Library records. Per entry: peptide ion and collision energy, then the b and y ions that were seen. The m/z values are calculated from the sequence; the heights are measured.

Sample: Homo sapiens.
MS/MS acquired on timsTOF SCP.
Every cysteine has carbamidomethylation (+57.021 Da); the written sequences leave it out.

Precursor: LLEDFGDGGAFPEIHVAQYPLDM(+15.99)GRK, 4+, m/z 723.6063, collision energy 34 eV
356.218 : 680 (b3)
416.721 : 1000 (y7++)
618.313 : 417 (b5)
647.335 : 590 (y11++)
832.435 : 487 (y7)
948.960 : 711 (b18++)
958.988 : 936 (y16++)
994.507 : 808 (y17++)

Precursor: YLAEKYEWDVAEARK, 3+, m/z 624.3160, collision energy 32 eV
337.203 : 689 (y6++)
348.192 : 572 (b3)
374.251 : 490 (y3)
503.294 : 503 (y4)
574.331 : 627 (y5)
599.774 : 1000 (b9++)
605.329 : 234 (b5)
673.399 : 441 (y6)
788.426 : 421 (y7)
797.897 : 952 (y13++)
854.439 : 614 (y14++)
897.435 : 441 (b7)

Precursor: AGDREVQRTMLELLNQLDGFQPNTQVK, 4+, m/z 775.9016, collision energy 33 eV
246.181 : 371 (y2)
343.695 : 405 (y6++)
374.240 : 283 (y3)
407.725 : 355 (y7++)
475.287 : 224 (y4)
507.260 : 477 (b9++)
509.769 : 336 (y9++)
529.237 : 324 (b5)
567.283 : 430 (y10++)
686.383 : 1000 (y6)
693.843 : 283 (b12++)
750.385 : 371 (b13++)
806.927 : 224 (b14++)
814.442 : 249 (y7)
863.949 : 486 (b15++)
927.978 : 343 (b16++)
961.510 : 218 (y8)
984.520 : 187 (b17++)
1018.532 : 128 (y9)
1042.034 : 249 (b18++)
1044.543 : 277 (y18++)
1070.544 : 336 (b19++)
1133.559 : 283 (y10)
1144.079 : 212 (b20++)
1144.553 : 312 (b10)
1208.108 : 280 (b21++)

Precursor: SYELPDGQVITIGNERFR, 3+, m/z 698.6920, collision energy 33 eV
251.103 : 325 (b2)
380.145 : 965 (b3)
478.288 : 104 (y3)
493.229 : 283 (b4)
553.309 : 263 (y9++)
602.844 : 285 (y10++)
666.873 : 361 (y11++)
695.383 : 228 (y12++)
752.897 : 257 (y13++)
801.423 : 1000 (y14++)
857.965 : 378 (y15++)
890.389 : 144 (b8)
922.487 : 243 (y16++)
992.527 : 148 (y8)
1332.738 : 64 (y11)

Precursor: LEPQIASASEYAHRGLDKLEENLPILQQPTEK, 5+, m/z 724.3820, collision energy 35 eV
276.155 : 506 (y2)
377.203 : 322 (y3)
422.232 : 849 (y7++)
468.245 : 1000 (b4)
474.256 : 572 (y4)
527.301 : 704 (y9++)
581.329 : 704 (b5)
602.314 : 585 (y5)
699.338 : 658 (b13++)
730.373 : 329 (y6)
810.436 : 585 (b8)
843.457 : 697 (y7)
862.442 : 428 (b16++)
956.541 : 487 (y8)
1040.545 : 243 (b19++)
1053.594 : 658 (y9)

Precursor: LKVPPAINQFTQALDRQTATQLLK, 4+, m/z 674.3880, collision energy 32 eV
242.186 : 124 (b2)
260.197 : 288 (y2)
341.255 : 525 (b3)
373.281 : 401 (y3)
417.266 : 1000 (b8++)
438.307 : 30 (b4)
554.829 : 251 (b10++)
587.333 : 221 (y10++)
602.387 : 30 (y5)
606.397 : 508 (b6)
679.394 : 395 (y12++)
719.481 : 451 (b7)
743.423 : 324 (y13++)
793.947 : 388 (y14++)
867.481 : 284 (y15++)
961.583 : 161 (b9)
988.532 : 247 (y17++)

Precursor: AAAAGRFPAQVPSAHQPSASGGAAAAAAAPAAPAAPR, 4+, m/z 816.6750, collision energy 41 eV
272.172 : 229 (y2)
285.156 : 316 (b4)
343.209 : 199 (y3)
375.716 : 646 (y8++)
411.235 : 434 (y9++)
471.251 : 438 (b10++)
498.278 : 273 (b6)
511.299 : 303 (y5)
520.785 : 364 (b11++)
582.336 : 364 (y6)
612.828 : 269 (b13++)
645.347 : 434 (b7)
648.346 : 360 (b14++)
653.373 : 300 (y7)
742.399 : 259 (b8)
750.426 : 1000 (y8)
780.905 : 357 (b16++)
813.437 : 172 (b9)
821.463 : 145 (y9)
852.445 : 411 (y21++)
892.500 : 155 (y10)
908.466 : 559 (b19++)
941.495 : 155 (b10)
951.982 : 316 (b20++)
963.537 : 199 (y11)
1009.004 : 290 (b22++)
1034.574 : 121 (y12)
1040.564 : 64 (b11)
1044.522 : 495 (b23++)
1080.041 : 330 (b24++)
1115.559 : 350 (b25++)
1186.596 : 461 (b27++)
1257.633 : 205 (b29++)

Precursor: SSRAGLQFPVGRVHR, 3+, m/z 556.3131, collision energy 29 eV
312.178 : 310 (y2)
410.749 : 588 (y7++)
411.246 : 778 (y3)
424.225 : 835 (b8++)
459.231 : 335 (b5)
522.285 : 576 (b10++)
548.312 : 854 (y9++)
572.315 : 797 (b6)
604.854 : 335 (y10++)
624.369 : 519 (y5)
628.847 : 797 (b12++)
633.365 : 525 (y11++)
668.883 : 797 (y12++)
700.374 : 449 (b7)
723.437 : 304 (y6)
746.910 : 709 (b14++)
746.934 : 1000 (y13++)
820.490 : 607 (y7)
847.442 : 494 (b8)
944.495 : 260 (b9)

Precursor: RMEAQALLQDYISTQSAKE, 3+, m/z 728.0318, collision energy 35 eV
288.149 : 260 (b2)
308.647 : 278 (b5++)
344.166 : 527 (b6++)
347.193 : 168 (y3)
400.708 : 395 (b7++)
417.191 : 232 (b3)
434.225 : 170 (y4)
457.250 : 430 (b8++)
488.229 : 222 (b4)
513.759 : 354 (y9++)
521.279 : 289 (b9++)
562.283 : 216 (y5)
578.793 : 384 (b10++)
616.287 : 292 (b5)
635.302 : 362 (y11++)
660.324 : 319 (b11++)
663.331 : 268 (y6)
687.324 : 397 (b6)
691.844 : 265 (y12++)
716.866 : 195 (b12++)
750.363 : 313 (y7)
760.382 : 297 (b13++)
800.408 : 1000 (b7)
863.447 : 224 (y8)
913.492 : 157 (b8)
1026.510 : 157 (y9)
1041.551 : 100 (b9)
1141.537 : 316 (y10)
1156.578 : 89 (b10)
1269.596 : 262 (y11)
1382.680 : 208 (y12)